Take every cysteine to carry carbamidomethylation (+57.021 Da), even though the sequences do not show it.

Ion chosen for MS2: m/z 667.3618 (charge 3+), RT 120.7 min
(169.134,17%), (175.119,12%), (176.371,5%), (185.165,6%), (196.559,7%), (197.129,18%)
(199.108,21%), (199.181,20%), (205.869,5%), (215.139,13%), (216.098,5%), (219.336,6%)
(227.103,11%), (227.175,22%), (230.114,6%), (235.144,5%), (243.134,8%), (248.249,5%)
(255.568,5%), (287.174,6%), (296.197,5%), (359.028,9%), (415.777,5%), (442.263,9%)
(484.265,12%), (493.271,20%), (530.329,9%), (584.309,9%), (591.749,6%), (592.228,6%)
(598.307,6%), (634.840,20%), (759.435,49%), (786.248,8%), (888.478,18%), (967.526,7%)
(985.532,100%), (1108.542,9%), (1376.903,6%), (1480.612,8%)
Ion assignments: y1 175.12, y4 530.33, y6 759.44, y7 888.48, y8 985.53, y8 2+ 493.27, b2 243.13, y8-H2O 967.53, y8-H2O 2+ 484.27, b5-H2O 584.31, a2 215.14, internal PV-CO 169.13, internal PV 197.13, internal PE-CO 199.11, internal LL-CO 199.18, internal TGG 216.10, internal PE 227.10, internal LL 227.18, internal TQ 230.11, internal PVV 296.20
Best match: ELYPVVTGGVPETQELLR
Confidence: 0.90
Close rivals: none
PTMs: none | Formula: C90H146N22O29 | Theoretical neutral mass: 1999.0626 Da | Mass error: +0.5 ppm | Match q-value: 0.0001 | Precursor neutral mass: 1999.064 Da

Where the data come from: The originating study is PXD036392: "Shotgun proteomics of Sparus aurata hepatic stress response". The sample material stems from Sparus aurata. Recorded for this sample: material: liver; trial: overcrowding; time: 54 days. The proteins were cleaved with trypsin. Source instrument: Q Exactive.